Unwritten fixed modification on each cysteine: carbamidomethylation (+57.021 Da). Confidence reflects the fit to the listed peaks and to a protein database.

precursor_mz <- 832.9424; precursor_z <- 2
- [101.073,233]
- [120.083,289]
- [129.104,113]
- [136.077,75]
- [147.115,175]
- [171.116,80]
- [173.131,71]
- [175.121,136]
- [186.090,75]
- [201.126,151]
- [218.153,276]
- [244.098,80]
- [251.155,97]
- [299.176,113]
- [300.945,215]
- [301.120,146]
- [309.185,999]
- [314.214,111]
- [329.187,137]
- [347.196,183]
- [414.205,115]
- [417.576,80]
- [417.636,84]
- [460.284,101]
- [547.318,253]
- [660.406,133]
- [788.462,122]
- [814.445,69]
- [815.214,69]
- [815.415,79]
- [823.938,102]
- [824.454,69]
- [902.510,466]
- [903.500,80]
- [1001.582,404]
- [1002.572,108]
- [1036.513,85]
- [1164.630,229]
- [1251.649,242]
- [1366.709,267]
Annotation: 902.510 is y8 | 1001.582 is y9 | 218.153 is y2 | 1366.709 is y12 | 547.318 is y5 | 101.073 is immonium Q | 1164.630 is y10 | 347.196 is y3 | 147.115 is y1 | 201.126 is y2-NH3 | 301.120 is int(GQD) | 329.187 is y3-H2O | 660.406 is y6 | 788.462 is y7 | 414.205 is b4 | 129.104 is y1-H2O | 299.176 is b3 | 314.214 is int(LSI) | 823.938 is precursor-H2O++ | 460.284 is y4 | 244.098 is int(QD) | 171.116 is b2 | 136.077 is immonium Y | 186.090 is int(GQ)
Top candidate: IGQDSYVNQLSIEAK
ID confidence: 99%
Theoretical neutral mass: 1663.8417 Da | Mass error: +17.1 ppm | Intensity explained: 60% | Order not shown by the fragments: I1-G2

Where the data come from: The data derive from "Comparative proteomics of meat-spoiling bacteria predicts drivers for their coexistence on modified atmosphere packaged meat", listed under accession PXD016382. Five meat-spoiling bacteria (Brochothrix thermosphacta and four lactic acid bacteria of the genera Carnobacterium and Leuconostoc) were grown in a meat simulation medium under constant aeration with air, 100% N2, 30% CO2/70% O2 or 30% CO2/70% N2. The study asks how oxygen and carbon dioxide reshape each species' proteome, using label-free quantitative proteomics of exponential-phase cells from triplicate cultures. Sample details: material: bacterial cells; medium: meat simulation medium; time: exponential growth phase. Proteins were proteolysed with trypsin. Spectra from Q Exactive HF-X, fragmentation method HCD.